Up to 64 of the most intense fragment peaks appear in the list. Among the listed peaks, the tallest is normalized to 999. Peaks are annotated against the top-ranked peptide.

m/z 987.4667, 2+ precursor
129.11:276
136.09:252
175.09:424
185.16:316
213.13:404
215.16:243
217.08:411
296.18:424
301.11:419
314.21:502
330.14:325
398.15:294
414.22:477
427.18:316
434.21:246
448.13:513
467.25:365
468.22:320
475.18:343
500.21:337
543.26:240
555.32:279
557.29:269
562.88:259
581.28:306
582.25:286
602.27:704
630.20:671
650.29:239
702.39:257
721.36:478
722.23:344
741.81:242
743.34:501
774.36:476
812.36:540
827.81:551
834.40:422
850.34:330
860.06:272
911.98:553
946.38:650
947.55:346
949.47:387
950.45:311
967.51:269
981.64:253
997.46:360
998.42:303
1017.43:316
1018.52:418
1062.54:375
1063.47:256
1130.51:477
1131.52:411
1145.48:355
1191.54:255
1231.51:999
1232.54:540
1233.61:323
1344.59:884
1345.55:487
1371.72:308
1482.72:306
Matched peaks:
  448.13 y4
  650.29 y6 +SD
  850.34 y8 +SI
  997.46 y9 +F
  1231.51 y11 +SF
  1344.59 y12 +L
  741.81 y13^2 +H
  217.08 b2 +SE
  330.14 b3 +I
  630.20 b5 +YH
  743.34 b6 +L
  562.88 b9^2 +SFF
  475.18 b4-H2O
  812.36 b7-H2O
  602.27 a5
  136.09 immonium Y
  1232.54 y11 M+1
  1345.55 y12 M+1
Ranking: {"SEIYHLSFFSISDRGDT": "confident"}
PTMs: none
Molecular formula: C88H128N22O30
Monoisotopic mass: 1972.9167 Da
Mass error: +1.1 ppm
Backbone bonds with an ion: 9 of 16
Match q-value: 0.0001
Protein match: LSU ribosomal protein L25P (Tery_3283, Q10ZC9)
Species: Trichodesmium erythraeum
Precursor neutral mass: 1972.919 Da
Residues the ladder does not order: S1-E2, S7-F8, S10-I11, S12-D13, R14-T17

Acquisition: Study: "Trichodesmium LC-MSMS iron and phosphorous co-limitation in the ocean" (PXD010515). The sample derives from Trichodesmium erythraeum IMS101. Sample details: strain: IMS101. Protease used: trypsin. Acquisition was done on Orbitrap Fusion. Fragments were measured at unit resolution, so match them within 0.5 m/z.